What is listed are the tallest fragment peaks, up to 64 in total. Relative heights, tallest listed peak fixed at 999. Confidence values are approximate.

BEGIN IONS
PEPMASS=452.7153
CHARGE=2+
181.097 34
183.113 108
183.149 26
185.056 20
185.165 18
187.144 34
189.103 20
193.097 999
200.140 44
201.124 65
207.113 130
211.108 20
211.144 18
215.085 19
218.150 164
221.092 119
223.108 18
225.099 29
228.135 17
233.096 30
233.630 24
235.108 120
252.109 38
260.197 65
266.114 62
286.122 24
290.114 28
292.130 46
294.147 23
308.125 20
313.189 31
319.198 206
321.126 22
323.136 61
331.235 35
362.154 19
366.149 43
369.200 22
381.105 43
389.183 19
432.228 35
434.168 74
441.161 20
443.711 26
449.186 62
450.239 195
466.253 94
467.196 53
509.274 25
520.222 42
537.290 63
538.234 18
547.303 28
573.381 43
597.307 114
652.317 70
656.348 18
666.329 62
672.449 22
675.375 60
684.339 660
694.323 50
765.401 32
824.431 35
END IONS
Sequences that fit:
  GYSFMTAK | 0.99
Formula: C41H61N9O12S
Intensity explained: 65%
Cleavages seen: 5 of 7
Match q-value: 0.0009
Species: Saccharomyces cerevisiae
Explained peaks: a2 193.10; y2-H2O 200.14; y2-NH3 201.12; internal SF-CO 207.11; internal MT-H2O 215.09; y2 218.15; b2 221.09; internal MT 233.10; internal SF 235.11; b3-H2O 290.11; b3 308.13; y3 319.20; internal SFM 366.15; y4-H2O 432.23; parent-H2O^2 443.71; y4 450.24; internal SFMT 467.20; y5 597.31; y6-H2O 666.33; y6 684.34

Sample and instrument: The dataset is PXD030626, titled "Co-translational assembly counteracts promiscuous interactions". Sample source (organism): Saccharomyces cerevisiae. Experimental condition: material: affinity pull-down eluate. Protein cleavage by trypsin. MS/MS acquired on Orbitrap Fusion Lumos. Processing: isotope clusters collapsed and converted to charge 1; other peaks left as measured.